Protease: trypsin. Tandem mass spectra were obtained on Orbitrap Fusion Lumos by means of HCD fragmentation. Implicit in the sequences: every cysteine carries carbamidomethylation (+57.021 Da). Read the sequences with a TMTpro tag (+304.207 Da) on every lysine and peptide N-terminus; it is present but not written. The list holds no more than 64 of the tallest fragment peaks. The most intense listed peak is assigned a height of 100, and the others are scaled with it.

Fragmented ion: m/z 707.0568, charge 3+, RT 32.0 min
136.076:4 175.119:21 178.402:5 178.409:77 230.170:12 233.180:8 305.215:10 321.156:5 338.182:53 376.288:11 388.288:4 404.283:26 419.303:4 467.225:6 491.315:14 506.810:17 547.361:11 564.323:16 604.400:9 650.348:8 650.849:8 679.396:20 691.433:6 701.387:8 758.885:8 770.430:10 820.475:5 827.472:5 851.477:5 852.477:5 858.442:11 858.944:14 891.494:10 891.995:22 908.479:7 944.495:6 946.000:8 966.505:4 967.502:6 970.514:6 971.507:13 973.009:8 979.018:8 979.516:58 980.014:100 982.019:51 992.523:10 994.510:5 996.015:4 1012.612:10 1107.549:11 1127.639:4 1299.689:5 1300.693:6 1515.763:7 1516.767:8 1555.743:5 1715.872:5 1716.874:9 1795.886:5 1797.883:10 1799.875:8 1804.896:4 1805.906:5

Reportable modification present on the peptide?
None.

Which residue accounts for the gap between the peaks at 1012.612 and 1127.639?
The match is aspartate (D): gap 115.027, residue mass 115.027.

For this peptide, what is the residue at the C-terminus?
Arginine, written R.

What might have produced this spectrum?
1. VSISEGDDKIEYR - 0.99

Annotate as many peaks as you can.
338.18: y2 | 404.28: b1 | 175.12: y1 | 506.81: y5^2 | 564.32: y6^2 | 858.94: y12^2 M+1 | 491.32: b2 | 1107.55: b8 | 858.44: y12^2 | 376.29: a1 | 770.43: b9^2 | 992.52: b7 | 305.22: intact tag | 891.49: b11^2 | 1012.61: y5 | 1716.87: y12 M+1 | 604.40: b3 | 650.85: y8^2 M+1 | 650.35: y8^2 | 1516.77: y10 M+1 | 701.39: prec-NH3^3 | 1515.76: y10 | 467.23: y3 | 691.43: b4 | 1300.69: y8 M+1 | 1299.69: y8 | 820.48: b5 | 321.16: y2-NH3 | 1715.87: y12 | 1127.64: y6 | 136.08: immonium Y

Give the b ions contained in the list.
b1, b2, b3, b4, b5, b7, b8, b9 and b11.

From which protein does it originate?
rRNA 2'-O-methyltransferase fibrillarin (FBL, P22087), residues 123 to 135.

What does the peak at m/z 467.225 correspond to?
For m/z 467.225, the assignment is y3: the last 3 residues (EYR), charge 1+.